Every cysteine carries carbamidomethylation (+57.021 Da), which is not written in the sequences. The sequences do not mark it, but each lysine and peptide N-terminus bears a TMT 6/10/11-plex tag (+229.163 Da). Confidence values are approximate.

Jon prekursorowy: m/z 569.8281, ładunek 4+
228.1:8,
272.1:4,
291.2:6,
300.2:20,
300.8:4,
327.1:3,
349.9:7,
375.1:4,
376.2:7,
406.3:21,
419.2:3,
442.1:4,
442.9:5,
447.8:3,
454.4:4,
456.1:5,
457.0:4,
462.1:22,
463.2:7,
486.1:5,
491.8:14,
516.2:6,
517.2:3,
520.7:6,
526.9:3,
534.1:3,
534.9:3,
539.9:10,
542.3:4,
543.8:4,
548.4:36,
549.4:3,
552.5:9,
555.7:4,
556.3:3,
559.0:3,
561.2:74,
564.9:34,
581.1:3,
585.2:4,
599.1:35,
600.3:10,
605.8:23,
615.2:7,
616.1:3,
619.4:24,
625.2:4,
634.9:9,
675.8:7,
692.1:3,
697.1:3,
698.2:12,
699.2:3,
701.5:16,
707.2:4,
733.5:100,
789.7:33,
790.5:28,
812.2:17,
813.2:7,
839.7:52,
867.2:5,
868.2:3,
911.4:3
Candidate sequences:
#1 LLEAARPSAVLDLVHSAER | 0.99
Modifications: only the fixed ones
Theoretical neutral mass: 2275.2851 Da
Precursor mass error: -0.8 ppm
Bond coverage: 10 of 18
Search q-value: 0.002
Source protein: Cytoplasmic tRNA 2-thiolation protein 1 (Ctu1, Q99J10)
Protein positions: 254-272
Species: Mus musculus
Order not shown by the fragments: L1-L2, A4-V10, A17-E18
Annotated peaks:
300.2,y(5)(2+)
375.1,y(3)
406.3,y(7)(2+)
456.1,b(2)
462.1,y(4)
463.2,y(4) iso1
564.9,y(16)(3+)
585.2,b(3)
599.1,y(5)
600.3,y(5) iso1
605.8,b(15)(3+) or y(11)(2+)
619.4,b(10)(2+)
634.9,b(16)(3+)
675.8,b(11)(2+)
698.2,y(6)
699.2,y(6) iso1
701.5,b(18)(3+)
733.5,b(12)(2+)
789.7,b(13)(2+)
839.7,b(14)(2+)

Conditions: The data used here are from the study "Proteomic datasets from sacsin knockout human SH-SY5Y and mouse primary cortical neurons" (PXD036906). This sample is of Mus musculus origin. Protein cleavage by trypsin. Method used for fragmentation: CID. Fragments were measured at unit resolution, so match them within 0.5 m/z.